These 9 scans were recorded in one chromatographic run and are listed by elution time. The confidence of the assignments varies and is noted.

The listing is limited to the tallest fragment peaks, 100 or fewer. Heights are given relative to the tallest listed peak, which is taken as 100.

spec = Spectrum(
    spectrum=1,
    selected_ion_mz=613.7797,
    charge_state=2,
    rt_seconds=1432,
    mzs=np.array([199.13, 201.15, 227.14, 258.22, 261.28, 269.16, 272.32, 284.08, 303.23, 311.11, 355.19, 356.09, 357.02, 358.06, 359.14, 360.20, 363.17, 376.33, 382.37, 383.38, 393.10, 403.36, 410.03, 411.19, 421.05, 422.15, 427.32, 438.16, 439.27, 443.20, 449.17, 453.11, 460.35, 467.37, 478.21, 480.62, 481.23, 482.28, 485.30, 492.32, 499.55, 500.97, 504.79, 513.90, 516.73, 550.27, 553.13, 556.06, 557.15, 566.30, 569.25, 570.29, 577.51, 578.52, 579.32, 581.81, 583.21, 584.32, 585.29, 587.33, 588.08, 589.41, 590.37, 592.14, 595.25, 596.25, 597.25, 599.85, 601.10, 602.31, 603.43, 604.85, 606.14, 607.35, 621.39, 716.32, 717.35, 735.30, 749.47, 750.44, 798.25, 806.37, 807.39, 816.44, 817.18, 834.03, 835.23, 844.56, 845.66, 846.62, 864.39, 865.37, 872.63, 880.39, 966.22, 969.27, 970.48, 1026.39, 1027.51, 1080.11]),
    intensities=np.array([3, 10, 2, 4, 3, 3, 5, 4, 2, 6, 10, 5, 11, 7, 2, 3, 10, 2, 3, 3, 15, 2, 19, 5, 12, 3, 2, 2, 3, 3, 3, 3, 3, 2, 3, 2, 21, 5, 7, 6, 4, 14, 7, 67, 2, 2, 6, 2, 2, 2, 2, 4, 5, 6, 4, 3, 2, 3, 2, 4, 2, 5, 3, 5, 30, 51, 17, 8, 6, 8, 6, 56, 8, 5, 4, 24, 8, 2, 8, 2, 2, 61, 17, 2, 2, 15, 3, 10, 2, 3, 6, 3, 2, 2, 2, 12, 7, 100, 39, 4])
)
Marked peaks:
y3: 363.17
y4: 492.32
y7: 806.37
y8: 969.27
y9: 1026.39
y9(2+): 513.90
b2: 201.15
b4: 421.05
b5: 478.21
b7: 735.30
b8: 864.39
a4: 393.10
parent-18(2+): 604.85
b4 M+1: 422.15
y7 M+1: 807.39
b8 M+1: 865.37
y9 M+1: 1027.51
Putative peptide: SLGYGQEESEK, 99%
Cleavages seen: 6 of 10 | Species: Butyrivibrio fibrisolvens | Observed mass: 1225.545 Da

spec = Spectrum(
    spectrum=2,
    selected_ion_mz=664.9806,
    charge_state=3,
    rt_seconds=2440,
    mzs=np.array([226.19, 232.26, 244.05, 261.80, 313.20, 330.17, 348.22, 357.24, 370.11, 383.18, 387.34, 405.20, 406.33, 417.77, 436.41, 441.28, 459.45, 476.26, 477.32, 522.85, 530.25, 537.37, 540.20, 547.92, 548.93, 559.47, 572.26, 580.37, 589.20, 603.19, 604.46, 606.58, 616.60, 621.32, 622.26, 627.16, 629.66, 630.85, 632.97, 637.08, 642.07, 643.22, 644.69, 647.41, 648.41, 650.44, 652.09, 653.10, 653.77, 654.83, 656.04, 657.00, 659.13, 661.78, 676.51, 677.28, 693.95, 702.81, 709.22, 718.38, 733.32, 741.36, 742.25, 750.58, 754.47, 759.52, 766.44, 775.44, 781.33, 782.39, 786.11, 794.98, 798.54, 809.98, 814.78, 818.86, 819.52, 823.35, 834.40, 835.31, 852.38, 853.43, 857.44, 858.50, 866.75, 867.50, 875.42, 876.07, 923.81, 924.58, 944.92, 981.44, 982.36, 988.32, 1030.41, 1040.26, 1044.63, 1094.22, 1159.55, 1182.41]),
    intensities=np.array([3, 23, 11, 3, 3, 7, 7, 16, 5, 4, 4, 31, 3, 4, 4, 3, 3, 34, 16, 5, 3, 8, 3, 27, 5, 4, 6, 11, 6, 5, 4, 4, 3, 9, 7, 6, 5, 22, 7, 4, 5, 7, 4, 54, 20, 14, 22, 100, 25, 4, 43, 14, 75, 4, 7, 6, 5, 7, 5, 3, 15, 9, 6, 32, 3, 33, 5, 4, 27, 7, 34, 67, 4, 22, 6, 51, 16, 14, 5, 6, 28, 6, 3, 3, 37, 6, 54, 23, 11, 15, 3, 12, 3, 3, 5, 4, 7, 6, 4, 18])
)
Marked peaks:
y3: 348.22
y4: 405.20
y5: 476.26
y6: 589.20
y7: 676.51
y8: 733.32
y9: 834.40
y9(2+): 417.77
y14(2+): 718.38
y15(2+): 775.44
y16(2+): 818.86
y17(2+): 875.42
b2: 244.05
b3: 357.24
b8: 858.50
b9: 1044.63
b9(2+): 522.85
b10: 1159.55
b10(2+): 580.37
b11(2+): 630.85
b14(2+): 759.52
b15(2+): 794.98
b16(2+): 823.35
b17(2+): 866.75
b18(2+): 923.81
y16-18(2+): 809.98
b12-18(2+): 650.44
b14-18(2+): 750.58
b15-18(2+): 786.11
y4 M+1: 406.33
Putative peptide: NELSNGKDWDTGSLAGSNK, 99%
Cleavages seen: 15 of 18 | Species: Butyrivibrio fibrisolvens | Observed mass: 1991.920 Da

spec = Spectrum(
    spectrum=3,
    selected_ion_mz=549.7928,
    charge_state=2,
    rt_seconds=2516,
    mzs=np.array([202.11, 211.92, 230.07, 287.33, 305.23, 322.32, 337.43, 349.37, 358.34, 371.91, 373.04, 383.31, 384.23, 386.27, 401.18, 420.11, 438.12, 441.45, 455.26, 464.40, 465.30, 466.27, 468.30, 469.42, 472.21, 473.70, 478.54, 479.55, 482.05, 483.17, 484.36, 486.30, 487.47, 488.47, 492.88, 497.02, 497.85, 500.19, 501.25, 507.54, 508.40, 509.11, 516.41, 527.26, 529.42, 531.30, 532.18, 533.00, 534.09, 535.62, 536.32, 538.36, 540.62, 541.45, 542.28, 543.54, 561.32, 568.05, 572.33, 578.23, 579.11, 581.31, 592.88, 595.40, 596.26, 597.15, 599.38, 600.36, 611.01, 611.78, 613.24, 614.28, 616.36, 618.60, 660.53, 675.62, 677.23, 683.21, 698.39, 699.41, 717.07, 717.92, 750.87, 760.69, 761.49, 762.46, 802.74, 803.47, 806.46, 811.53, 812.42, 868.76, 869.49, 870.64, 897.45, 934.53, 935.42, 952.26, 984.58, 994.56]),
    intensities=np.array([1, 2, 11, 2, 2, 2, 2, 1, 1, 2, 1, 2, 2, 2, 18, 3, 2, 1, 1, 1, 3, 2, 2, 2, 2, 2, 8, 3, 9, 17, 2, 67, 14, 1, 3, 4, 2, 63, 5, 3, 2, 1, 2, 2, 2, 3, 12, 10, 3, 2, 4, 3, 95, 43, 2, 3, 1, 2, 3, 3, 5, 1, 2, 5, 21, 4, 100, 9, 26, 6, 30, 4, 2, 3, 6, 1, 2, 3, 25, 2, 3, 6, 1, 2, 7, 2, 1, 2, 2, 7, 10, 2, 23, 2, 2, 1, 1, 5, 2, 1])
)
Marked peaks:
y4: 486.30
y5: 599.38
y6: 698.39
y7: 812.42
y8: 869.49
y9(2+): 492.88
b2: 230.07
b4: 401.18
b5: 500.19
b6: 613.24
b4-17: 384.23
b5-17: 483.17
b6-17: 596.26
a5: 472.21
parent-18(2+): 540.62
b5-17 M+1: 484.36
y4 M+1: 487.47
b5 M+1: 501.25
b6-17 M+1: 597.15
y5 M+1: 600.36
b6 M+1: 614.28
y6 M+1: 699.41
y8 M+1: 870.64
Putative peptide: NDGNVLPLEK, 99%
Cleavages seen: 6 of 9 | Species: Butyrivibrio fibrisolvens | Observed mass: 1097.571 Da

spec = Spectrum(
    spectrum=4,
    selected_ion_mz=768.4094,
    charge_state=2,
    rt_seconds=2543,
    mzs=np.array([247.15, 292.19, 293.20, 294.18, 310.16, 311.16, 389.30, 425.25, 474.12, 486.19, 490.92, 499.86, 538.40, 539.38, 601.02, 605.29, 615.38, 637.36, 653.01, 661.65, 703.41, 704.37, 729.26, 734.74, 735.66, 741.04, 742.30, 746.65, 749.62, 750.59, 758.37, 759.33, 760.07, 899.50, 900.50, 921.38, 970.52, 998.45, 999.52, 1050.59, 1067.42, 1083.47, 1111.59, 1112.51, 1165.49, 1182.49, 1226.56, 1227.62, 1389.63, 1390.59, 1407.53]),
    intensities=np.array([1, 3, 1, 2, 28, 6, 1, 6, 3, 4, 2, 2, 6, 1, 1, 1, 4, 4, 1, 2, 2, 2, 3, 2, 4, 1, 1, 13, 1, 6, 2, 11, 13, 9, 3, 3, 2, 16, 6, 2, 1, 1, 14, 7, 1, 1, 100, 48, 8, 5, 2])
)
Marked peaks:
y2: 310.16
y3: 425.25
y4: 538.40
y5: 637.36
y6: 750.59
y8: 921.38
y11(2+): 661.65
b4: 486.19
b5: 615.38
b6: 729.26
b8: 899.50
b9: 998.45
b9(2+): 499.86
b10: 1111.59
b11: 1226.56
b12: 1389.63
y2-18: 292.19
parent-18(2+): 759.33
y4 M+1: 539.38
b8 M+1: 900.50
b9 M+1: 999.52
b10 M+1: 1112.51
b11 M+1: 1227.62
b12 M+1: 1390.59
Putative peptide: TIRDENGLVIDYK, 99%
Cleavages seen: 10 of 12 | Species: Butyrivibrio fibrisolvens | Observed mass: 1534.804 Da

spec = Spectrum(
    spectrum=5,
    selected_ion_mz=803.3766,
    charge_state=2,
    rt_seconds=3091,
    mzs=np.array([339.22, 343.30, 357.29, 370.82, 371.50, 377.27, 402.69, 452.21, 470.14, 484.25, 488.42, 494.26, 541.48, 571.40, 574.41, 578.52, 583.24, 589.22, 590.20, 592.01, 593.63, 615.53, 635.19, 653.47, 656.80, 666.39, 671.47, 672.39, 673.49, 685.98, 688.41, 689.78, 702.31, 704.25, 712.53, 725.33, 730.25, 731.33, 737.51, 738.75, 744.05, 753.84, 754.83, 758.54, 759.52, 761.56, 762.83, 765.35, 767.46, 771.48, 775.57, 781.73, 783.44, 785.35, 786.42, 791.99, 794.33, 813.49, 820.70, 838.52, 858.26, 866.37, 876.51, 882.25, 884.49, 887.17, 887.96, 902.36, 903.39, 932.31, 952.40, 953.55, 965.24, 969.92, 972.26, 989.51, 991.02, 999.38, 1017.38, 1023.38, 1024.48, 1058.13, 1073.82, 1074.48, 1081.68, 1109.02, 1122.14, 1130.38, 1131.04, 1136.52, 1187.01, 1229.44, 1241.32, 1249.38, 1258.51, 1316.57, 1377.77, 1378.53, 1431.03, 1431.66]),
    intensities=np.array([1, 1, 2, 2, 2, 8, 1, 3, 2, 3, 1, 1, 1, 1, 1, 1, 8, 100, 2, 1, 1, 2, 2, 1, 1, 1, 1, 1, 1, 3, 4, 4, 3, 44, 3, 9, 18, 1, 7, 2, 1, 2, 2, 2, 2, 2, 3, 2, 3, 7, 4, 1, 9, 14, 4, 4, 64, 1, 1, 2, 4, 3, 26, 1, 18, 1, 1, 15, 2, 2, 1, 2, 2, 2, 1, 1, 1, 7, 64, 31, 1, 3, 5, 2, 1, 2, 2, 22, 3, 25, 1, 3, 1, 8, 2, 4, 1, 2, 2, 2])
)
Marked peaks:
y3: 377.27
y5: 589.22
y6: 704.25
y8: 876.51
y9: 1023.38
y10: 1136.52
y12(2+): 689.78
y13(2+): 725.33
y14(2+): 753.84
b4: 357.29
b5: 470.14
b6: 583.24
b7: 730.25
b9: 902.36
b10: 1017.38
b12: 1229.44
b13: 1316.57
y8-18: 858.26
b5-18: 452.21
b8-18: 783.44
b9-18: 884.49
b10-18: 999.38
a7: 702.31
parent-18(2+): 794.33
y5 M+1: 590.20
b7 M+1: 731.33
b9 M+1: 903.39
y9 M+1: 1024.48
Putative peptide: VGAELLM[Oxidation]ATDPDSDR, 99%
Cleavages seen: 11 of 14 | Species: Butyrivibrio fibrisolvens | Observed mass: 1604.739 Da

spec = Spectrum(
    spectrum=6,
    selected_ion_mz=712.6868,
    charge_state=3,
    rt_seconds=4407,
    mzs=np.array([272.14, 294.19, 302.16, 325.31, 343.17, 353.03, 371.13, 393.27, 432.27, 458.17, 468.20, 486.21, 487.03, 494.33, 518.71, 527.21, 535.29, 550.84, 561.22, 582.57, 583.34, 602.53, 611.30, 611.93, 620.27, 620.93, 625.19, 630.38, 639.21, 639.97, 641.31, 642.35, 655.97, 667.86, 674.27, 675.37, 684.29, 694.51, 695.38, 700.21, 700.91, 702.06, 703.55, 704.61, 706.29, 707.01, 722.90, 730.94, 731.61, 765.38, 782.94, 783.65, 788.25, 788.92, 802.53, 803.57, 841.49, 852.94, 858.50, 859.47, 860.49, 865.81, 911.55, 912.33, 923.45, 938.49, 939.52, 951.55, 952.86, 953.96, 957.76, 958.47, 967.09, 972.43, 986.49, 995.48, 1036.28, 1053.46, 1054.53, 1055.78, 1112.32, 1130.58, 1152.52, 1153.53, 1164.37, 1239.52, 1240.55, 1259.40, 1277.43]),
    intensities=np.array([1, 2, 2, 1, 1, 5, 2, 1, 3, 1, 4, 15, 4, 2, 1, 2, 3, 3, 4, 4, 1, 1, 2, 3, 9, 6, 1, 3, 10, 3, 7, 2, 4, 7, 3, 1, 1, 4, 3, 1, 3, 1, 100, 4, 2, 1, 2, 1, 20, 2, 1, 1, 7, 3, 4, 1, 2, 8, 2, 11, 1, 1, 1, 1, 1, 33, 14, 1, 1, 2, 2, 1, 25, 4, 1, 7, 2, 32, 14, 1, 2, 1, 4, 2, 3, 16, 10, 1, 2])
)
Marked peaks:
y4: 432.27
y5: 561.22
y6: 674.27
y8: 802.53
y9: 859.47
y10: 972.43
y11(2+): 550.84
b5: 535.29
b10: 1036.28
b11: 1164.37
b12: 1277.43
b12(2+): 639.21
b13(2+): 667.86
b14(2+): 703.55
b17(2+): 852.94
b19(2+): 967.09
b20(2+): 995.48
b4-17: 371.13
b12-18(2+): 630.38
b14-18(2+): 694.51
y7 or b15(2+): 731.61
y6 M+1: 675.37
y8 M+1: 803.57
y9 M+1: 860.49
Putative peptide: TQSAFSEDGLQIGAGLEDLGK, 90%
Cleavages seen: 11 of 20 | Species: Butyrivibrio fibrisolvens | Observed mass: 2135.039 Da

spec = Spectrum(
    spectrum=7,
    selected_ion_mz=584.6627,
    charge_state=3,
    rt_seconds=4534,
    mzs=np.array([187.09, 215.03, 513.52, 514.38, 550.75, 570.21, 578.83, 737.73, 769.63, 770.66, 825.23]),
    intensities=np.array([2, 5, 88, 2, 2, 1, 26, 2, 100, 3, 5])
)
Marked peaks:
y14(2+): 769.63
y14(3+): 513.52
b2: 215.03
parent-18(3+): 578.83
Putative peptide: LTPEVLGALLAHFENK, 60%
Observed mass: 1750.966 Da

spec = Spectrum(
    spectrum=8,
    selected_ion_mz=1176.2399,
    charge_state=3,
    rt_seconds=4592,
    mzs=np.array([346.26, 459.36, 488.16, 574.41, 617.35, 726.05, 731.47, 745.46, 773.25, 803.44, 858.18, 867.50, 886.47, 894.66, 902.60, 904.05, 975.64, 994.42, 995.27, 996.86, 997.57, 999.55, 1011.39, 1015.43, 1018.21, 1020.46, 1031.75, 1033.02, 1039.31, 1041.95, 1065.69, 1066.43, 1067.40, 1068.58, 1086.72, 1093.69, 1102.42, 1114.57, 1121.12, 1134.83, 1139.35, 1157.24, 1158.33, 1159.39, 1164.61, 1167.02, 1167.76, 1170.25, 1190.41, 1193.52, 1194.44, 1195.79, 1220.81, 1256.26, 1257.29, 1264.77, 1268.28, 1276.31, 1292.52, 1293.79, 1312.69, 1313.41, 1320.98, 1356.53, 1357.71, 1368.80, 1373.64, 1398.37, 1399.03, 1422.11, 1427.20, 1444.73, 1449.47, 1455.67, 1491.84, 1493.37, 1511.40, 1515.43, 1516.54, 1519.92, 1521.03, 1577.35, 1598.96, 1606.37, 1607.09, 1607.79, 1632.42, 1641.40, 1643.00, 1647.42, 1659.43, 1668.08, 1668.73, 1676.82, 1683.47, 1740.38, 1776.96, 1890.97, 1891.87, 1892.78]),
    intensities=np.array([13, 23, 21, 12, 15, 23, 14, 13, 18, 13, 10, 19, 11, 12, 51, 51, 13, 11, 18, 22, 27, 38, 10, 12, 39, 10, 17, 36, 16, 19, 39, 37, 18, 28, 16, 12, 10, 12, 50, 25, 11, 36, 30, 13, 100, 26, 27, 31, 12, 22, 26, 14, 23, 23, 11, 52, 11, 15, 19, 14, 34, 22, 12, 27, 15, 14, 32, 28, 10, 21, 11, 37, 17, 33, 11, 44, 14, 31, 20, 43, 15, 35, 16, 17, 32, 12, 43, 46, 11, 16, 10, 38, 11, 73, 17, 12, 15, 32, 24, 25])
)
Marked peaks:
y4: 488.16
y5: 617.35
y6: 731.47
y8: 902.60
y9: 1015.43
y12: 1373.64
y13: 1444.73
y14: 1515.43
y18(2+): 975.64
y20(2+): 1121.12
y23(2+): 1264.77
y29(2+): 1598.96
b7: 773.25
b8: 886.47
b9: 999.55
b10: 1086.72
b19(2+): 1041.95
b24(2+): 1313.41
b26(2+): 1399.03
b27(2+): 1455.67
b29(2+): 1577.35
b30(2+): 1641.40
b31(2+): 1676.82
y12-17: 1356.53
b19-18(2+): 1033.02
b28-18(2+): 1511.40
b30-18(2+): 1632.42
b31-18(2+): 1668.08
y9-18 or b18-18(2+): 997.57
b10-18 or b20-18(2+): 1068.58
parent-18(3+): 1170.25
y12-17 M+1: 1357.71
y14 M+1: 1516.54
Putative peptide: KSDEAELLLSSIYQYASLAADQDLGNNENQAR, 99%
Cleavages seen: 18 of 31 | Species: Butyrivibrio fibrisolvens | Observed mass: 3525.698 Da

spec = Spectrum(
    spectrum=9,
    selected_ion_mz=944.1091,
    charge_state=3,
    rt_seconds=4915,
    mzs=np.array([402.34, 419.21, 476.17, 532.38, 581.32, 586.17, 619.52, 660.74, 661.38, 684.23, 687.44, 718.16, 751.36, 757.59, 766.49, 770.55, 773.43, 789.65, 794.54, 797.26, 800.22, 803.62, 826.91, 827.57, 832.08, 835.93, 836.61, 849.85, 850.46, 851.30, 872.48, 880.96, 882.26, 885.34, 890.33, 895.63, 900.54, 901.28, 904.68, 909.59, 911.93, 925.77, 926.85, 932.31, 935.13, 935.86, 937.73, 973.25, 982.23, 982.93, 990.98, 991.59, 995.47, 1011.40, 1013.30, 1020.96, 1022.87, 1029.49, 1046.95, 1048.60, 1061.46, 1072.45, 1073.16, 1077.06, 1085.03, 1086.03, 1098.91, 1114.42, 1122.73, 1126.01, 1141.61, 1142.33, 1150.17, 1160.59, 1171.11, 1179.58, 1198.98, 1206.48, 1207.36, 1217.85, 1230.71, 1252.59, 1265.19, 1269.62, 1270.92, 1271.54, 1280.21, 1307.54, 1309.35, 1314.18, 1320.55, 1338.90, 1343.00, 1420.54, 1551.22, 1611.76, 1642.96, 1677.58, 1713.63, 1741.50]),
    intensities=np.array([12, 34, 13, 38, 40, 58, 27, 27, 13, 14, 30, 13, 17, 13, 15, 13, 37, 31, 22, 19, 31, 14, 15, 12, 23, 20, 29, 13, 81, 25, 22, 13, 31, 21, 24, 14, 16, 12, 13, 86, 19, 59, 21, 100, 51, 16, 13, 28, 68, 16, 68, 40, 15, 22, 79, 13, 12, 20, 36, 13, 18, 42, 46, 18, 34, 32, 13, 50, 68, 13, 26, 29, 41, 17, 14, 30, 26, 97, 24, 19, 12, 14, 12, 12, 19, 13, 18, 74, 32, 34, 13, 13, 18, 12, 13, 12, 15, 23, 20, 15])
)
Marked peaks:
y4: 419.21
y5: 532.38
y7: 773.43
y12(2+): 684.23
y15(2+): 835.93
y16(2+): 909.59
y17(2+): 990.98
y18(2+): 1072.45
y20(2+): 1179.58
b6: 586.17
b7: 687.44
b8: 850.46
b9: 1013.30
b10: 1160.59
b15: 1713.63
b18(2+): 1029.49
b20(2+): 1150.17
b21(2+): 1206.48
b23(2+): 1314.18
b9-18: 995.47
b19-18(2+): 1077.06
b8 M+1: 851.30
Putative peptide: GSQEALTYYFTDSSYSQELQINTGK, 99%
Cleavages seen: 12 of 24 | Species: Butyrivibrio fibrisolvens | Observed mass: 2829.305 Da

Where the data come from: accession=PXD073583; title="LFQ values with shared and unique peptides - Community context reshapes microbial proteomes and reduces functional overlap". Experimental condition: medium: YCFA medium. The digestion used trypsin. Fragmentation mode: CID. MS2 resolution: low (0.5 m/z tolerance).